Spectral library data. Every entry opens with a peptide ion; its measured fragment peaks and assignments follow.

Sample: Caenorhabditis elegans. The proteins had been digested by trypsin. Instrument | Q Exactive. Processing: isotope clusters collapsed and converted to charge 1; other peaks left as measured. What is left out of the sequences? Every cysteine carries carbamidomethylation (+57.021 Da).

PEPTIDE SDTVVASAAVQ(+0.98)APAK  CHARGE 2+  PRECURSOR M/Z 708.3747
147.112 6 y1
152.057 100
153.041 3
161.092 1
163.518 1
173.128 2
175.119 2
183.112 2
201.123 2 y2-NH3
202.902 2
203.066 4 b2
203.207 2
219.114 2
219.149 8
232.112 3
236.684 2
247.143 3
248.079 3
260.105 3
263.140 2
286.103 22 b3-H2O
298.140 2 internal Q(+0.98)AP
304.114 20 b3
312.049 12
315.203 15 y3
330.059 11
330.185 2
385.171 16 b4-H2O
386.239 9 y4
400.221 3
403.182 5 b4
508.240 2
515.279 2 y5
560.276 15
636.190 2
646.326 7
685.387 5 y7
747.374 4
756.423 4 y8
843.452 12 y9
914.495 32 y10
964.419 3
992.685 3
1013.564 15 y11
Certainty: very strong

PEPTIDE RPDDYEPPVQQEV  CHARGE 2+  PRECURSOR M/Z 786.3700
142.061 2
152.056 57
153.041 3
159.091 7
175.119 6
186.087 2
229.117 14 y2-H2O
239.113 5
240.097 13 internal QE-H2O
241.081 5
246.156 8
247.130 2 y2
254.161 2 b2
257.124 8 internal QQ
258.108 9 internal QE
294.180 5 internal PPV
296.134 2
312.045 2
324.129 5
325.188 3 internal PVQ
336.468 2
357.176 14 y3-H2O
369.141 6
369.185 6 b3
375.188 5 y3
386.165 2 internal QQE
422.238 7 internal PPVQ
464.192 3
468.211 3
482.197 2
484.214 13 b4
485.227 13
485.716 3 b8++
503.252 4
535.256 2 b9++
550.297 4 internal PPVQQ
560.279 36
565.246 2
583.247 2
599.280 5 b10++
647.270 5 b5
659.345 20
679.340 6 internal PPVQQE
727.828 3 b12++
748.326 11 a6
758.309 2 b6-H2O
768.375 9
769.355 2
776.320 100 b6
779.393 3 y7-NH3
796.419 44 y7
822.411 10
873.374 20 b7
973.952 2
1041.499 25 a9
1069.493 55 b9
1094.532 2
1142.484 3
1169.555 10 a10
1197.557 37 b10
1280.590 2
1325.612 8 b11
1483.696 3
1963.897 8
Certainty: very strong